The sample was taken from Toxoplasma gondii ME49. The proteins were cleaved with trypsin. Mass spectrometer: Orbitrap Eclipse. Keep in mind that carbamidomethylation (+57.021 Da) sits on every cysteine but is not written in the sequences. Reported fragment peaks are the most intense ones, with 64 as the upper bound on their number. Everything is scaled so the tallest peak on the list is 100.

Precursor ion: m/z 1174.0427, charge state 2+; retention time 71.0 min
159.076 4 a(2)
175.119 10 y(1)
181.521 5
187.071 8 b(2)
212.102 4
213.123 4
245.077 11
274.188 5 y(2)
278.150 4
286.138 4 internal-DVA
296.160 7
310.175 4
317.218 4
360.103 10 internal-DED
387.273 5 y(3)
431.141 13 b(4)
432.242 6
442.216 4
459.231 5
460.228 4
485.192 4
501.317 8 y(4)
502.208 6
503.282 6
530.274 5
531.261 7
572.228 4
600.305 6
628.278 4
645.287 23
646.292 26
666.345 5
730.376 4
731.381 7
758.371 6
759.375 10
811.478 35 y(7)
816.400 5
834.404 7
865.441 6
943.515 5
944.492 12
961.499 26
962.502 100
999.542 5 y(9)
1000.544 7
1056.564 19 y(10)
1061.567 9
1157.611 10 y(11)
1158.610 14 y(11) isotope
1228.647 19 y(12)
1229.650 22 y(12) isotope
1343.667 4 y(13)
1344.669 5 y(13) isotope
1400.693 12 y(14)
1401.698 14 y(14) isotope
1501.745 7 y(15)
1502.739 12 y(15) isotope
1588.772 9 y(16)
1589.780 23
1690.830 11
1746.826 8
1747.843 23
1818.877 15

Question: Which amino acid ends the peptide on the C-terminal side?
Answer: Arginine, symbol R.

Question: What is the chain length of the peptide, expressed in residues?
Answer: 24 amino acid residues.

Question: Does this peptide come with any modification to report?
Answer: Nope.

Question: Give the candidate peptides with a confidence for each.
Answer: ADEDVAGTSTGDATGGMPNVNLVR
Posterior probability: 99%

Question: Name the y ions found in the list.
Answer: y1, y2, y3, y4, y7, y9, y10, y11, y12, y13, y14, y15 and y16.

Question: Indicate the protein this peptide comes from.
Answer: Helicase associated domain (Ha2) protein (TGME49_318440, A0A125YMN8), residues 522 to 545.

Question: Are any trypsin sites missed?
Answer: No missed cleavages.

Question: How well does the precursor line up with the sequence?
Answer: theoretical_mz=1174.0452; error=-2.1 ppm.